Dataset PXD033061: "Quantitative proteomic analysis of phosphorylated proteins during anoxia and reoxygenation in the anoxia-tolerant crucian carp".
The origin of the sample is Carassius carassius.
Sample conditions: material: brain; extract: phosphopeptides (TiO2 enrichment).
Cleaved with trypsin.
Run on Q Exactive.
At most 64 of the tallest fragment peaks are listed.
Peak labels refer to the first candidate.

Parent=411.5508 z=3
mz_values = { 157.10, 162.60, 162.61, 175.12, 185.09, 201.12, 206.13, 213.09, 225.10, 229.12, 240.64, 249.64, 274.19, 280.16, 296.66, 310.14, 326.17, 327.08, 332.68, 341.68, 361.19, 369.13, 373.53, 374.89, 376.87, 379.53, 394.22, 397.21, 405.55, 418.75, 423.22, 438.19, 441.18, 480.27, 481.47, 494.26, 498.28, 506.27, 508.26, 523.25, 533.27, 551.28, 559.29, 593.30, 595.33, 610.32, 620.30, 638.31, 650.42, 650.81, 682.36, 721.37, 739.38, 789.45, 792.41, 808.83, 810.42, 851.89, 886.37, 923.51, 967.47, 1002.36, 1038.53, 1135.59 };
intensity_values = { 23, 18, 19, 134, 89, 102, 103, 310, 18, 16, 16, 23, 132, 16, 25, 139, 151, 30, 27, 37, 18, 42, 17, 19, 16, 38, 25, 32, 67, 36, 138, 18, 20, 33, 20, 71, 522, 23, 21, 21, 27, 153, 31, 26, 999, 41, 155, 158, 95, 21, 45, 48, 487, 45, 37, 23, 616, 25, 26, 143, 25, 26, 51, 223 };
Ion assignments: {"y1+ +R": 175.12, "y2+ +V": 274.19, "y3++ +H": 206.13, "y4+ +S": 498.28, "y4++": 249.64, "y5+ +P": 595.33, "y6+ +S": 682.36, "y6++": 341.68, "y7+ +G": 739.38, "y8+ +A": 810.42, "y9+ +I": 923.51, "y10+ +D": 1038.53, "y11+ +P": 1135.59, "b3+ +PPD": 310.14, "b4+ +I": 423.22, "b5+ +A": 494.26, "b6+ +G": 551.28, "b7+ +S": 638.31, "y3-NH3+": 394.22, "y4-H2O+": 480.27, "y4-H2O++": 240.64, "y6-H2O++": 332.68, "y7-H2O+": 721.37, "y7-H2O++": 361.19, "y8-H2O+": 792.41, "y11-H2O++": 559.29, "b6-H2O+": 533.27, "b7-H2O+": 620.30, "a7+": 610.32, "prec-H2O+++": 405.55, "int(SP-CO)": 157.10, "int(SP)": 185.09, "int(DI-CO)": 201.12, "int(PD)": 213.09, "int(SH)": 225.10, "int(DI)": 229.12, "int(PDI)": 326.17, "int(PDIA)": 397.21}
Putative IDs:
1. PPDIAGSPSHVR (99%)
Molecular formula: C53H85N17O17 | Theoretical neutral mass: 1231.6309 Da | Backbone bonds with an ion: 11 of 11 | Termini: one end was not made by the enzyme | Residues the ladder does not order: none